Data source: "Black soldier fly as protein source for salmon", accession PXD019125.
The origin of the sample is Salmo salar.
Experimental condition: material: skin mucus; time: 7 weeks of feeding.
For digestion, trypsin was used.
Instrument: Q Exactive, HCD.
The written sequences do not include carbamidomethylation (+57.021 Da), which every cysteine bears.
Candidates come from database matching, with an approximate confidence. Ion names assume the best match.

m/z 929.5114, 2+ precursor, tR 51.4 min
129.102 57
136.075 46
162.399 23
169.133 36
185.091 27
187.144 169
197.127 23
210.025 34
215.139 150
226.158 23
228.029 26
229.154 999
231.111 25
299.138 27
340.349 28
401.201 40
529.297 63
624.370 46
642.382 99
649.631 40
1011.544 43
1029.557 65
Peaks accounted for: {"y2": 229.154, "b2": 215.139, "b4": 401.201, "b5": 529.297, "b6": 642.382, "b11": 1029.557, "b2-H2O": 197.127, "b6-H2O": 624.370, "b11-H2O": 1011.544, "a2": 187.144, "SP internal": 185.091}
Peptide call: TLADKLGGSSVITLEGSPL (highly likely, 90%)
Modifications: none; Molecular formula: C81H140N20O29; Explained intensity: 83%; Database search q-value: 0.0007; Taxon: Salmo salar; Residues the ladder does not order: T1-L2, A3-D4, G7-V11, I12-S17, P18-L19